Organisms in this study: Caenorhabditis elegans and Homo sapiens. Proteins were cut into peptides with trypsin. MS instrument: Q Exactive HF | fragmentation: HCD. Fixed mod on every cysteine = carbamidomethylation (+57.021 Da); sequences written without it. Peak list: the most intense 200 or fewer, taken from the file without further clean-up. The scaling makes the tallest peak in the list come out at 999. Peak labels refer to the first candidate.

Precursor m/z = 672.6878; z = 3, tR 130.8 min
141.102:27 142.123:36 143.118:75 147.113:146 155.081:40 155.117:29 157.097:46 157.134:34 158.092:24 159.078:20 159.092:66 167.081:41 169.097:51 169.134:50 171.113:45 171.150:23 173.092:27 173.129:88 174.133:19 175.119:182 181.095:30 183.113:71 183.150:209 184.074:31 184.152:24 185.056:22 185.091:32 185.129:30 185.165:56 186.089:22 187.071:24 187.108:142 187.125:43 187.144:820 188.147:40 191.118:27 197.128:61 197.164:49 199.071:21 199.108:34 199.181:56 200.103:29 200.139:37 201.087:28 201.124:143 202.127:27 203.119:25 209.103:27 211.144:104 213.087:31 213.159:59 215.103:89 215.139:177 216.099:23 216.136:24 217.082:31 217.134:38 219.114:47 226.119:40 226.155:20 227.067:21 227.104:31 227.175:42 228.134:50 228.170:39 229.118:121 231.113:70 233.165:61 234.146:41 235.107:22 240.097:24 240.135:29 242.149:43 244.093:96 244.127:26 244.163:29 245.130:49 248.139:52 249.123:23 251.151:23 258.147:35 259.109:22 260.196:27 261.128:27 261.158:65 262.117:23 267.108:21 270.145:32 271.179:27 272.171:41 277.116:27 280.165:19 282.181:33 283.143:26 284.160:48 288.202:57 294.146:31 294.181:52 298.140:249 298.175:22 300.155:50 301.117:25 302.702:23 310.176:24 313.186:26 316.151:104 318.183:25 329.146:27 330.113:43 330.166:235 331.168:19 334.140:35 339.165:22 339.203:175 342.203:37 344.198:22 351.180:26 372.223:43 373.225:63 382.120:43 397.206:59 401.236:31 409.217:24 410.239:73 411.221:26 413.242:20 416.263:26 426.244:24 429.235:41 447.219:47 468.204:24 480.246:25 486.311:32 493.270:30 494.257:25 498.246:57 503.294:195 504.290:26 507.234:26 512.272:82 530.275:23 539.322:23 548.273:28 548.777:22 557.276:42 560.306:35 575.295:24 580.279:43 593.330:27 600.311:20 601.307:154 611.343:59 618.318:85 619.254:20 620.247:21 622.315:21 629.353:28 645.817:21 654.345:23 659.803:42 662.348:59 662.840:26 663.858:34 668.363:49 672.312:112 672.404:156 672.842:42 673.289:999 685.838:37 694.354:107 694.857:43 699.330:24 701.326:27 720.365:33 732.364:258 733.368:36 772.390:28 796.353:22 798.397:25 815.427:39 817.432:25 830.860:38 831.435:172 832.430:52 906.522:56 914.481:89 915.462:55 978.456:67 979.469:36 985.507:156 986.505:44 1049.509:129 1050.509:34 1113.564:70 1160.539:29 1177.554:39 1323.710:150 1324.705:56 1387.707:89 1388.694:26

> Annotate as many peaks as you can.
- 175.119: y1 +R
- 288.202: y2 +L
- 416.263: y3 +Q
- 503.294: y4 +S
- 618.318: y5 +D
- 732.364: y6 +N
- 831.435: y7 +V
- 978.456: y8 +M[Oxidation]
- 1049.509: y9 +A
- 1177.554: y10 +Q
- 1387.707: y12 +PL
- 694.354: y12^2+
- 601.307: y16^3+
- 215.139: b2 +TI
- 330.166: b3 +D
- 429.235: b4 +V
- 530.275: b5 +T
- 629.353: b6 +V
- 158.092: y1-17
- 271.179: y2-17
- 600.311: y5-18
- 985.507: y9-64
- 1113.564: y10-64
- 1160.539: y10-17
- 580.279: y10-18^2+
- 1323.710: y12-64
- 685.838: y12-17^2+
- 197.128: b2-18
- 411.221: b4-18
- 512.272: b5-18
- 611.343: b6-18
- 187.144: a2
- 401.236: a4
- 280.165: internal-TVP-18
- 298.140: internal-DVT-18
- 298.175: internal-TVP
- 313.186: internal-LQA
- 316.151: internal-DVT
- 329.146: internal-VND
- 339.203: internal-PLQ
- 410.239: internal-PLQA
- 557.276: internal-PLQAM[Oxidation]
- 188.147: a2 iso1
- 331.168: b3 iso1
- 694.857: y12^2+ iso1
- 733.368: y6 iso1
- 986.505: y9-64 iso1
- 1050.509: y9 iso1
- 1324.705: y12-64 iso1

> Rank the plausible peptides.
TIDVTVPLQAM[Oxidation]VNDSQLR (prob. 0.99)